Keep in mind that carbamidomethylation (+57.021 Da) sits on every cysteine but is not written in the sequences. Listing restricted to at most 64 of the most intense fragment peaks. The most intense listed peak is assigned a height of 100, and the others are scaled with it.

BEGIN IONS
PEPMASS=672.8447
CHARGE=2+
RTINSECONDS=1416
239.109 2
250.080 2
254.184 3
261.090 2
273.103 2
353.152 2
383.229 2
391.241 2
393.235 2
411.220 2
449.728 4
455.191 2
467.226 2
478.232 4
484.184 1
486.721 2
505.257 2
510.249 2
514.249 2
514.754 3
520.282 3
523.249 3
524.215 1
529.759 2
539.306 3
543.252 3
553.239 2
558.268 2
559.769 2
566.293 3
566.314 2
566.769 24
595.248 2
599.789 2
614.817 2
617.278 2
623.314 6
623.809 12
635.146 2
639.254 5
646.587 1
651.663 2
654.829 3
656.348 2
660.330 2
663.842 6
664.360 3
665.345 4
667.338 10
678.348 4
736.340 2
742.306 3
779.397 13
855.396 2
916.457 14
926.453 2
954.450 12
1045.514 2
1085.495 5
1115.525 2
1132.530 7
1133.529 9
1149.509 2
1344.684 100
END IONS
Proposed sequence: VLSEHTSAEMLK
Conf.: confident
PTMs: none
Elemental formula: C57H97N15O20S
Calculated monoisotopic mass: 1343.6755 Da
Share of listed intensity explained: 72%
Backbone bonds with an ion: 10 of 11
Taxon: Caulobacter vibrioides
Order not fixed by the main ion series: S7-A8
Fragment ions: y3 = 391.241 | b4-H2O = 411.220 | y8-H2O++ = 449.728 | int SEHT = 455.191 | int LSEH = 467.226 | y9-H2O++ = 514.249 | y4 = 520.282 | y9++ = 523.249 | b10++ = 543.252 | b5 = 566.293 | y10++ = 566.769 | b11++ = 599.789 | y11++ = 623.314 | y6-H2O = 660.330 | parent-H2O++ = 663.842 | b6 = 667.338 | y6 = 678.348 | y7 = 779.397 | y8 = 916.457 | a9 = 926.453 | b9 = 954.450 | y9 = 1045.514 | b10 = 1085.495 | y10-NH3 = 1115.525 | y10 = 1132.530 | y10 13C = 1133.529 | parent = 1344.684

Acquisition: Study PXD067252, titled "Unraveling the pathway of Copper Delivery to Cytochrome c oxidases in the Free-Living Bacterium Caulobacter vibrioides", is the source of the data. Sample origin: Caulobacter vibrioides NA1000. Conditions of this sample: strain: NA1000; material: whole cells. For digestion, trypsin was used. Recorded on timsTOF Pro.